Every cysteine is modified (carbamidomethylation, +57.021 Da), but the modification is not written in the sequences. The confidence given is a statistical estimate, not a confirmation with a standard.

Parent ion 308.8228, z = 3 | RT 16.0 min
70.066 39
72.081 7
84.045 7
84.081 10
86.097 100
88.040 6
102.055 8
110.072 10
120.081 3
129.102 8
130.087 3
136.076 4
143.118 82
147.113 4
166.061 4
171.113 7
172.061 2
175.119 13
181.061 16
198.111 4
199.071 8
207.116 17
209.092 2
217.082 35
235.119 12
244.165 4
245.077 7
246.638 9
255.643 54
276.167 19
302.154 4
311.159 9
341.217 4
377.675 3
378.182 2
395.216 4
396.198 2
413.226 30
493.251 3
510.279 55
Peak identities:
70.066 immonium P
84.045 immonium E-H2O
86.097 immonium L/I
88.040 immonium D
102.055 immonium E
110.072 immonium H
143.118 a2
171.113 b2
175.119 y1
198.111 y3-H2O 2+
207.116 y3 2+
217.082 internal-DE-CO
235.119 internal-PH
245.077 internal-DE
246.638 y4-H2O 2+
255.643 y4 2+
276.167 y2
311.159 y5-H2O 2+
377.675 y6 2+
395.216 y3-H2O
396.198 y3-NH3
413.226 y3
493.251 y4-NH3
510.279 y4
Top hit: GLDEPHTR 99%
Bond coverage: 5 of 7; Organism: Mytilus edulis; Observed mass: 923.447 Da

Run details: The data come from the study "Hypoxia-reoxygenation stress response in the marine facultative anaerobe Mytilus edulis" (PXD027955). Sample source (organism): Mytilus edulis. Experimental condition: material: digestive gland mitochondria; extract: phosphoprotein enrichment; treatment: normoxic control. The protease here was trypsin. The mass spectrometer was Q Exactive.